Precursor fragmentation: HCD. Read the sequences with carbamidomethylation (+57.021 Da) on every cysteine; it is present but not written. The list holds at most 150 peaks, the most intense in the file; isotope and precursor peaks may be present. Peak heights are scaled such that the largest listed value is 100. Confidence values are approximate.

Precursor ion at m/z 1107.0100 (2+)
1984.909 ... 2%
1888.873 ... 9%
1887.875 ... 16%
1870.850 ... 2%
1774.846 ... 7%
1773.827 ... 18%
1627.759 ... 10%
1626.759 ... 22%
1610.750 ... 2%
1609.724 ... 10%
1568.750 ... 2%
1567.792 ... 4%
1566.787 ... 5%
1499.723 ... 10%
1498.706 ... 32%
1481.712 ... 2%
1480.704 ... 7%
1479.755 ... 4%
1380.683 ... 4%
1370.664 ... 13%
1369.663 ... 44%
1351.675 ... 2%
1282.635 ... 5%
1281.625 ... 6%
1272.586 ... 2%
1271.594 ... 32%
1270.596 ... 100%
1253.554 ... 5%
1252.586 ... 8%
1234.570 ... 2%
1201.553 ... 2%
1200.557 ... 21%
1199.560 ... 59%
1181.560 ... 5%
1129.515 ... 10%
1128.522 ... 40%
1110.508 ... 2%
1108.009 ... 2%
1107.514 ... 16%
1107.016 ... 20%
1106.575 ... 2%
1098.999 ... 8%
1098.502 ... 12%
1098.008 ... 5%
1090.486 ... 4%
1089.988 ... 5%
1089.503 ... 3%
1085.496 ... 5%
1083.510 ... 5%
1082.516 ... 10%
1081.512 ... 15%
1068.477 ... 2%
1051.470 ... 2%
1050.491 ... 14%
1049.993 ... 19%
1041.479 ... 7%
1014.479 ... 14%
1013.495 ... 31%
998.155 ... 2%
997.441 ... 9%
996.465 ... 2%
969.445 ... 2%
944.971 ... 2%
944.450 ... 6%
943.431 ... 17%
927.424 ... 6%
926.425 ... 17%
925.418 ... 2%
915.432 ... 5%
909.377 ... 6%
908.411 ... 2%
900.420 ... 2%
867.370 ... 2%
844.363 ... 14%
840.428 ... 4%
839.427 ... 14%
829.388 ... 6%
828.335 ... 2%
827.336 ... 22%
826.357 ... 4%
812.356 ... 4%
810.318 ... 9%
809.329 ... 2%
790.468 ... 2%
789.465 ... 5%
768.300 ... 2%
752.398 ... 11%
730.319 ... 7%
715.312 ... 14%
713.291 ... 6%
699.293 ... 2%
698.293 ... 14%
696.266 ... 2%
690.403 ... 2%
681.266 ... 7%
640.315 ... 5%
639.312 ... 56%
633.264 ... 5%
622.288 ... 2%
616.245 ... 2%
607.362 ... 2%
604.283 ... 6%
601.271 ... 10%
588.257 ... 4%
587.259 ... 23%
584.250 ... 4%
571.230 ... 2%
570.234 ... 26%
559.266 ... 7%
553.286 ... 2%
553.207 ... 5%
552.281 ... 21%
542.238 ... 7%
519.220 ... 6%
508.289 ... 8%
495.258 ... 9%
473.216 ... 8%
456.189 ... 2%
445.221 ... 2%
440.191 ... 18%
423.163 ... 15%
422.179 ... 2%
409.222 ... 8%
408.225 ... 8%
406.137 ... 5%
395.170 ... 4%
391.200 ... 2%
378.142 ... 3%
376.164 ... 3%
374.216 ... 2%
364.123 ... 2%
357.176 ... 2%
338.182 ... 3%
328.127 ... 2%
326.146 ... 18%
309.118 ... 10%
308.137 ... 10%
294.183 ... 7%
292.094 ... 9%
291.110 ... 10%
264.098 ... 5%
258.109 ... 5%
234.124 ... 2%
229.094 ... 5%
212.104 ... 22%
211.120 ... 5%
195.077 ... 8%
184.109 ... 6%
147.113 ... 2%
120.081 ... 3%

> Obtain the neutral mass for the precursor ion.
The expression (m/z − 1.00728) × 2 evaluates to 2212.005 Da.

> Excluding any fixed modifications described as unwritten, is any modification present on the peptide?
None to report.

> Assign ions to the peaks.
ion	m/z
immonium F	120.081
y1	147.113
a2	184.109
b2-NH3	195.077
b2	212.104
internal NN	229.094
internal QE	258.109
y2	294.183
b3-H2O	308.137
b3-NH3	309.118
b3	326.146
internal QEV	357.176
internal NNF	376.164
y3-NH3	391.200
y3	408.225
b4-H2O	422.179
b4-NH3	423.163
b4	440.191
internal PNNF	473.216
y4	495.258
internal NFQE	519.220
y5	552.281
y5 isotope	553.286
a5	559.266
b5-NH3	570.234
b5	587.259
b5 isotope	588.257
internal PNNFQ	601.271
y6-NH3	622.288
y6	639.312
y6 isotope	640.315
b6-NH3	698.293
b6-NH3 isotope	699.293
b6	715.312
internal PNNFQE	730.319
y7	752.398
b7-H2O	826.357
b7-NH3	827.336
b7-NH3 isotope	828.335
y8	839.427
y8 isotope	840.428
b7	844.363
a8	915.432
b8-H2O	925.418
b8	943.431
y18²⁺	944.450
b9-H2O	996.465
b9-NH3	997.441
y10	1013.495
y20-NH3²⁺	1041.479
y20²⁺	1049.993
y20²⁺ isotope	1050.491
b10-NH3	1068.477
b10	1085.496
p-H2O²⁺	1098.008
p-NH3²⁺	1098.502
p-NH3²⁺ isotope	1098.999
p²⁺	1107.016
p²⁺ isotope	1107.514
p²⁺ 2nd isotope	1108.009
y11-H2O	1110.508
y11	1128.522
y12	1199.560
y12 isotope	1200.557
y12 2nd isotope	1201.553
y13-H2O	1252.586
y13	1270.596
y13 isotope	1271.594
y14	1369.663
y14 isotope	1370.664
y15-H2O	1480.704
y15-H2O isotope	1481.712
y15	1498.706
y16	1626.759
y16 isotope	1627.759
y17	1773.827
y18-NH3	1870.850
y18	1887.875
y18 isotope	1888.873
y19-NH3	1984.909

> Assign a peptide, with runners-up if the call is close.
NPNNFQEVAADSSSISGSNFK [firm, 99%]

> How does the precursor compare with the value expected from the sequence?
m/z calculated: 1107.0089. Resulting error: +1.0 ppm.

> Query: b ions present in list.
b2, b3, b4, b5, b6, b7, b8 and b10.

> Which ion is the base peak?
What appears at m/z 1270.596 is y13, namely the last 13 residues (AADSSSISGSNFK), charge 1+.

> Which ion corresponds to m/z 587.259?
At m/z 587.259 the ion is b5, which denotes the first 5 residues (NPNNF), charge 1+.